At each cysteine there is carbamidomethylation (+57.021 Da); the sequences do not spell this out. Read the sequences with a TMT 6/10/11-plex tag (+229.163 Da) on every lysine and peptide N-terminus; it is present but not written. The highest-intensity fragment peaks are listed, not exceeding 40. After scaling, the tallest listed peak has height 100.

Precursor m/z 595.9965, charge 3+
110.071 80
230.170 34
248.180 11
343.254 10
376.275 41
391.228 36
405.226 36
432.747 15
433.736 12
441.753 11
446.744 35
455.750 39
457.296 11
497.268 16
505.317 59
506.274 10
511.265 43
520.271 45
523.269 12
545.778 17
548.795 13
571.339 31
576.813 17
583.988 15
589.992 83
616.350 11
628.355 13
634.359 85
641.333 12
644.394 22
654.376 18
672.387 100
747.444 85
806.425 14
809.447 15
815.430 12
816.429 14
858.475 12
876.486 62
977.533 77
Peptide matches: {"INNTHTELEEK": 0.99}
PTMs: only the fixed ones | Chemical formula: C71[13C]8H130N18[15N]2O26 | Theoretical neutral mass: 1784.9674 Da | Bond coverage: 10 of 10 | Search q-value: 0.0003 | Protein: Structural maintenance of chromosomes protein (CTHT_0066330, G0SGH3) | Protein's organism: Chaetomium thermophilum | Neutral mass: 1784.968 Da
Peak labels:
110.071 80 immonium H
230.170 34 tag ion
248.180 11 unknown
343.254 10 b1
376.275 41 y1
391.228 36 unknown
405.226 36 b5++
432.747 15 unknown
433.736 12 unknown
441.753 11 unknown
446.744 35 b6-H2O++
455.750 39 b6++
457.296 11 b2
497.268 16 unknown
505.317 59 y2
506.274 10 unknown
511.265 43 b7-H2O++
520.271 45 b7++
523.269 12 unknown
545.778 17 unknown
548.795 13 y7-H2O++
571.339 31 b3
576.813 17 b8++
583.988 15 unknown
589.992 83 prec-H2O+++
616.350 11 y3-H2O
628.355 13 unknown
634.359 85 y3
641.333 12 b9++
644.394 22 a4
654.376 18 b4-H2O
672.387 100 b4
747.444 85 y4
806.425 14 unknown
809.447 15 b5
815.430 12 unknown
816.429 14 unknown
858.475 12 y5-H2O
876.486 62 y5
977.533 77 y6

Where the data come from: This one is from Thermochaetoides thermophila. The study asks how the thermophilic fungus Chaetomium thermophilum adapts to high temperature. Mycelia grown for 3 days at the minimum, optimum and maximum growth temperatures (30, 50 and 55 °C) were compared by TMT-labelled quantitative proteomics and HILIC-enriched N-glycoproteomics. Recorded for this sample: strain: CGMCC 3.17990; material: mycelium; medium: CCM medium; time: 3 days growth; temperature: 30, 50 and 55 °C mixed in one TMT set; fraction: 6. Proteolysis was carried out with trypsin. These are HCD spectra acquired on Q Exactive Plus.